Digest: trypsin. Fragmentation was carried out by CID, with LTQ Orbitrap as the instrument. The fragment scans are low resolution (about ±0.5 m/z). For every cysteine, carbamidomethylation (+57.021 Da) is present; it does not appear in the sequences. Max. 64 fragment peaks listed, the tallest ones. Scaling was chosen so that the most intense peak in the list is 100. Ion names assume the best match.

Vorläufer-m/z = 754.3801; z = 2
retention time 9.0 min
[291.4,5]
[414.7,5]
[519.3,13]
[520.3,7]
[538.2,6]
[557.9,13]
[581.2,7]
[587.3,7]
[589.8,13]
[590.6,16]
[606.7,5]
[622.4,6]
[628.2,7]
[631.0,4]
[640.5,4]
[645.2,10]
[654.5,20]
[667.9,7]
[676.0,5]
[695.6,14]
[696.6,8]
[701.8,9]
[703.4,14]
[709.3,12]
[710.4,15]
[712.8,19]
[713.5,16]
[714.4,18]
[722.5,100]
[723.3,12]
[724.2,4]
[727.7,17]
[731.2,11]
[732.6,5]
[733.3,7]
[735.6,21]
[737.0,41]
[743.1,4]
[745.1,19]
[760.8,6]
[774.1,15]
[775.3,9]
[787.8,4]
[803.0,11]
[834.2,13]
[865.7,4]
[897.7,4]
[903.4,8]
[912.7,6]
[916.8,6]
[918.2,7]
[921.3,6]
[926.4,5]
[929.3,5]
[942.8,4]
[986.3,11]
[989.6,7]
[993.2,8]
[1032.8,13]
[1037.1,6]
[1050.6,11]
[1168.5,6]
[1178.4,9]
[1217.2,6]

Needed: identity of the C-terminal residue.
Lysine, written K.

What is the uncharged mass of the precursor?
M = (m/z − 1.00728) × 2 = 1506.746 Da.

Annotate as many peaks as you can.
- y6, 519.3
- y8, 703.4
- y11, 1050.6
- y12, 1178.4
- y12 2+, 589.8
- y13 2+, 654.5
- b5, 587.3
- b9, 989.6
- y10-H2O, 903.4

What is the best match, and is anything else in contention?
VTEKEM(ox)ALAGGNGSK, 99%

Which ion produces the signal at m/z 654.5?
m/z 654.5: y13 2+, the last 13 residues (EKEMALAGGNGSK), charge 2+.

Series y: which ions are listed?
y6, y8, y11, y12 and y13.

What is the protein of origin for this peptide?
Glutamate 5-kinase (proB, A0A2T5IFU8), residues 205 to 219.